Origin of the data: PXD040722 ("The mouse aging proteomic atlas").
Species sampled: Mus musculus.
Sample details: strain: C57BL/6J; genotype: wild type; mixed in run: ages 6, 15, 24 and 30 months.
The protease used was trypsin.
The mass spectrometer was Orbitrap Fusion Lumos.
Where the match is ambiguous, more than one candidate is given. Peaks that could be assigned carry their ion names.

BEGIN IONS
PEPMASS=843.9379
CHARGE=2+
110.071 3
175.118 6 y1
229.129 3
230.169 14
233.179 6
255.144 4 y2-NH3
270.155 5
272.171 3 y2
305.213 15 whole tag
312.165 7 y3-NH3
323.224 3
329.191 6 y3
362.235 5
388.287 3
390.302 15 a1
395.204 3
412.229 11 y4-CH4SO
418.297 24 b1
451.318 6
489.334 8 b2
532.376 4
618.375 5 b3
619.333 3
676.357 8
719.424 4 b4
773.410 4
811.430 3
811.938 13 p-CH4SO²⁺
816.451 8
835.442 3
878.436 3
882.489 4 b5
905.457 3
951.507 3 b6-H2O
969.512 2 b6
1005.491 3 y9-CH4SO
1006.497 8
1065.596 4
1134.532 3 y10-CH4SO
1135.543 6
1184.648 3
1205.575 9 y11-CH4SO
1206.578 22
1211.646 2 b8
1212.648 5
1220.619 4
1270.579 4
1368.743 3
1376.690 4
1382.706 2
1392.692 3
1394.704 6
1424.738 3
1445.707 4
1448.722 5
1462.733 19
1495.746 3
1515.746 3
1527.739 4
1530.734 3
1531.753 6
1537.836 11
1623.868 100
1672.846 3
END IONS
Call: [TMTpro]-IAETYSIEM[Oxidation]GPR
Certainty: 0.99
Also possible: none found
Chemical formula: C67[13C]7H120N16[15N]2O24S
Theoretical neutral mass: 1685.8619 Da
Share of listed intensity explained: 31%
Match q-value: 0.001
Protein: Sorting nexin-33 (Snx33, Q4VAA7)
Taxon: Mus musculus